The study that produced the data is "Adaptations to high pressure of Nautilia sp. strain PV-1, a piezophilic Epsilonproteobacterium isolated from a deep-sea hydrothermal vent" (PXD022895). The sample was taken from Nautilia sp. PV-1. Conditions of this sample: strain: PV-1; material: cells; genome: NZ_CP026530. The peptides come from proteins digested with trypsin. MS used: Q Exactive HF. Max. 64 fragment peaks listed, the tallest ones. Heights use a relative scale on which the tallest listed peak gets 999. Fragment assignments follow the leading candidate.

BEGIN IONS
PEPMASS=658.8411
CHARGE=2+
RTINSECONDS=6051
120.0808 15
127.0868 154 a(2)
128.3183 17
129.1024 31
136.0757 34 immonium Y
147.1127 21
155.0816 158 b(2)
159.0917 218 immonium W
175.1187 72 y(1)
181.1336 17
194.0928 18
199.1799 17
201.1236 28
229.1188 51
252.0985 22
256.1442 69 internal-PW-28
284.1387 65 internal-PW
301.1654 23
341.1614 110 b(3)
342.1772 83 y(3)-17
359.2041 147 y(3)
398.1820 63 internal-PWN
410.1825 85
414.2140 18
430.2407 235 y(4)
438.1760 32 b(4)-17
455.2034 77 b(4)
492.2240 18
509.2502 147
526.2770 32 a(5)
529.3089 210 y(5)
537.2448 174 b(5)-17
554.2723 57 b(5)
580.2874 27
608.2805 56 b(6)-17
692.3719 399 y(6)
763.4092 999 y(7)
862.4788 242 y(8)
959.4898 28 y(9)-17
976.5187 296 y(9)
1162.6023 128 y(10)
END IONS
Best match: GPWNVAYVAPSR
Probability: 99%
Modified residues: none
Elemental formula: C61H89N17O16
Monoisotopic mass: 1315.6673 Da
Bond coverage: 9 of 11
Protein match: Glycine--tRNA ligase alpha subunit (glyQ, B9L661)
Precursor neutral mass: 1315.668 Da